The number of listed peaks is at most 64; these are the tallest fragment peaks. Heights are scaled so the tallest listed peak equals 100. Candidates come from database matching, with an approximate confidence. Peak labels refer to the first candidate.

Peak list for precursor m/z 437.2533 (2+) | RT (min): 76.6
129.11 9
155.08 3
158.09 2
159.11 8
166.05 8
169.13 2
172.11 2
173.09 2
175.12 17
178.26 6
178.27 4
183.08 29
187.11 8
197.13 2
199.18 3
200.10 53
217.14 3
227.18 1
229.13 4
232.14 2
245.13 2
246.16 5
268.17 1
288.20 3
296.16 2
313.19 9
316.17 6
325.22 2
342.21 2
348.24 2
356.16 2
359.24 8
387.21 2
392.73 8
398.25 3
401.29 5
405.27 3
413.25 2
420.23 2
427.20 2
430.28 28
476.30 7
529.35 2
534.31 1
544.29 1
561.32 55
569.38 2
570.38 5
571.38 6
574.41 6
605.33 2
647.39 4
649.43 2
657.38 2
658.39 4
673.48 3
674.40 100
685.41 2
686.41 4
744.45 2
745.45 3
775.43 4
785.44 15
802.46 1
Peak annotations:
- 175.12: y1
- 246.16: y2
- 359.24: y3
- 430.28: y4
- 561.32: y5
- 674.40: y6
- 802.46: y7
- 200.10: b2
- 313.19: b3
- 158.09: y1-NH3
- 229.13: y2-NH3
- 342.21: y3-NH3
- 413.25: y4-NH3
- 544.29: y5-NH3
- 657.38: y6-NH3
- 785.44: y7-NH3
- 183.08: b2-NH3
- 296.16: b3-NH3
- 427.20: b4-NH3
- 172.11: a2
- 217.14: int. LM-CO
- 245.13: int. LM
- 316.17: int. LMA
- 387.21: int. MALA
Peptide: AQLMALAR
Confidence: secure, 99%
Elemental formula: C37H68N12O10S
Calculated mass: 872.4902 Da
Precursor mass error: +2.1 ppm
Explained intensity: 70%
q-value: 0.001
Taxon: Rhizobium etli
Precursor neutral mass: 872.492 Da
Residues whose order the peaks leave open: none

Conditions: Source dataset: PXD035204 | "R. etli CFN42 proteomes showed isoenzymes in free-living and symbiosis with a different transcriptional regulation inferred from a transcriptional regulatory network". In terms of species, the sample is from Rhizobium etli CFN 42. Comparative proteomics of Rhizobium etli CFN42 grown free-living for 6 h in ammonium-succinate minimal medium versus bacteroids isolated from Phaseolus vulgaris nodules at 18 days post-inoculation. Protein profiles were used to identify condition-specific isoenzymes and to infer transcriptional regulatory networks for each state. The proteins were cleaved with trypsin. Note that the data were acquired on LTQ with HCD fragmentation.